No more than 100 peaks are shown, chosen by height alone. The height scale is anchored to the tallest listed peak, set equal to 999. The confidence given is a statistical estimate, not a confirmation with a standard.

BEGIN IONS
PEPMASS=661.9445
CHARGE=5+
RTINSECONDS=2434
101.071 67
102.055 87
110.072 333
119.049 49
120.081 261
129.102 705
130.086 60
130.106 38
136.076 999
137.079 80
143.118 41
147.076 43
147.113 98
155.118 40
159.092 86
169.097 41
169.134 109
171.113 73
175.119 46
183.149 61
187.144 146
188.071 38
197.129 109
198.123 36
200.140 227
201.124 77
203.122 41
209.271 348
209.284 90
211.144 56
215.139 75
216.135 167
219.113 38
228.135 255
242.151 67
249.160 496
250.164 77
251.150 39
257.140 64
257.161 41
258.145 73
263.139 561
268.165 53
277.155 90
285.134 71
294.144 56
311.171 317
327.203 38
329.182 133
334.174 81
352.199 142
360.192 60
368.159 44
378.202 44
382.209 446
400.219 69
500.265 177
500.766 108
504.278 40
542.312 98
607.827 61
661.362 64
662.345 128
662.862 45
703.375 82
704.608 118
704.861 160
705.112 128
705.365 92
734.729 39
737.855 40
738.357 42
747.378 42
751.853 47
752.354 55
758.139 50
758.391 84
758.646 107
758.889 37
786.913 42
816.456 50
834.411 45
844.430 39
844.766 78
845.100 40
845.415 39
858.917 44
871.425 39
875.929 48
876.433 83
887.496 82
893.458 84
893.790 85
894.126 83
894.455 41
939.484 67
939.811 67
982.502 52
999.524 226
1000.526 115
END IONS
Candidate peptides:
* YITIHFNTDSSRPFAIEVSKPINRDEQK [highly likely]
Chemical formula: C147H229N41O46; Share of listed intensity explained: 45%; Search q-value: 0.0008
Fragment annotation:
| m/z | ion |
|---|---|
| 101.071 | immonium Q |
| 102.055 | immonium E |
| 110.072 | immonium H |
| 120.081 | immonium F |
| 129.102 | y1-H2O |
| 130.086 | y1-NH3 |
| 130.106 | y1-H2O isotope |
| 136.076 | immonium Y |
| 137.079 | immonium Y isotope |
| 147.113 | y1 |
| 249.160 | a2 |
| 250.164 | a2 isotope |
| 257.161 | y2-H2O |
| 258.145 | y2-NH3 |
| 277.155 | b2 |
| 352.199 | TIH internal |
| 360.192 | b3-H2O |
| 378.202 | b3 |
| 500.265 | y8²⁺ |
| 500.766 | y8²⁺ isotope |
| 607.827 | y10²⁺ |
| 844.430 | y22³⁺ |
| 844.766 | y22³⁺ isotope |
| 845.100 | y22³⁺ 2nd isotope |
| 875.929 | b15²⁺ |
| 876.433 | b15²⁺ isotope |
| 893.458 | y23³⁺ |
| 893.790 | y23³⁺ isotope |
| 894.126 | y23³⁺ 2nd isotope |
| 894.455 | y23³⁺ 3rd isotope |
| 982.502 | y8-NH3 |
| 999.524 | y8 |
| 1000.526 | y8 isotope |
Probably co-isolated: LGAPVALTLEAGGR/2 at m/z 662.88, with b2 171.113, y1 175.119, b3 242.151, y7 703.375, y8 816.456, y9 887.496

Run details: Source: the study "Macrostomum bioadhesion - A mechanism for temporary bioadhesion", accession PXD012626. The sample under study is from Macrostomum lignano. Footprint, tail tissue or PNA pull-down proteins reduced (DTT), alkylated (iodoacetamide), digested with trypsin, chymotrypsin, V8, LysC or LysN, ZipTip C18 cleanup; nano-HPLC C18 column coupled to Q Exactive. The sample: strain: DV1. The enzyme used for digestion was trypsin. Note that the data were acquired on Q Exactive with HCD fragmentation.